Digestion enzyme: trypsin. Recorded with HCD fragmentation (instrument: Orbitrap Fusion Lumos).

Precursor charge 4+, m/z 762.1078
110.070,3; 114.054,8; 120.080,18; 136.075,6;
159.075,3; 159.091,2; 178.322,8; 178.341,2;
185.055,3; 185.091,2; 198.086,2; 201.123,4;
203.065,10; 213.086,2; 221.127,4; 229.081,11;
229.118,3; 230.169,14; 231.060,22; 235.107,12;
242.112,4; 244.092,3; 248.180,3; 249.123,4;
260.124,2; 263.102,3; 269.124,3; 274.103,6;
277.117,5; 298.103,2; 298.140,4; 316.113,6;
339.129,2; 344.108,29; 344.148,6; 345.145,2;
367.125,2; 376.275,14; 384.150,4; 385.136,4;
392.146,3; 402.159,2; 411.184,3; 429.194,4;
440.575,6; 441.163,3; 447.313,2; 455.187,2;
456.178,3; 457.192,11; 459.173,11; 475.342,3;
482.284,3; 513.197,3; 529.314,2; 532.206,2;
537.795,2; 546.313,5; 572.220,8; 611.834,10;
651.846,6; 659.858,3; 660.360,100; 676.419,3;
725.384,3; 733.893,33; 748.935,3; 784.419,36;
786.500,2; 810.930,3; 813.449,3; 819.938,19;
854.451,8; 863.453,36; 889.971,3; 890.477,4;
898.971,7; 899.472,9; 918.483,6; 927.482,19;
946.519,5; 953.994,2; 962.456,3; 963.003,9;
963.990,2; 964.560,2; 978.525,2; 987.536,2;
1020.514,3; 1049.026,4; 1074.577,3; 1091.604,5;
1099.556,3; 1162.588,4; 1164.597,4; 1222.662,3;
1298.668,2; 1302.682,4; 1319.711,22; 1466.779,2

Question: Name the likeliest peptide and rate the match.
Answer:
* [+42.0106]-ADDLDFETGDAGASATFPMQC[+57.0215]SALRK[+229.1629] (almost certain, 99%)

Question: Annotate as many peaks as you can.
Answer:
114.05	b1+
120.08	immonium F
159.08	internal TG
201.12	internal DL-CO
203.07	internal DD-CO
221.13	internal TF-CO
229.08	b2+
229.12	internal DL
230.17	cleaved tag
231.06	internal DD
235.11	internal DF-CO
242.11	internal SAT-H2O
244.09	internal GDA
249.12	internal TF
260.12	internal SAT
263.10	internal DF
274.10	internal TGD
277.12	internal FE
316.11	a3+
344.11	b3+
344.15	internal DDL
376.28	y1+
392.15	internal DFE
440.58	y9+++
457.19	b4+
459.17	internal DDLD
482.28	y6++
537.80	y7-NH3++
546.31	y7++
572.22	b5+
611.83	y8++
651.85	y9-NH3++
660.36	y9++
725.38	y10-NH3++
733.89	y10++
784.42	y11++
786.50	y5-NH3+
810.93	y12-H2O++
819.94	y12++
854.45	y13-H2O++
863.45	y13++
889.97	y14-H2O++
890.48	y14-H2O++ iso1
898.97	y14++
899.47	y14++ iso1
918.48	y15-H2O++
927.48	y15++
953.99	y16-H2O++
963.00	y16++
1020.51	y17++
1049.03	y18++
1099.56	y19++
1222.66	y8+
1302.68	y9-NH3+
1319.71	y9+
1466.78	y10+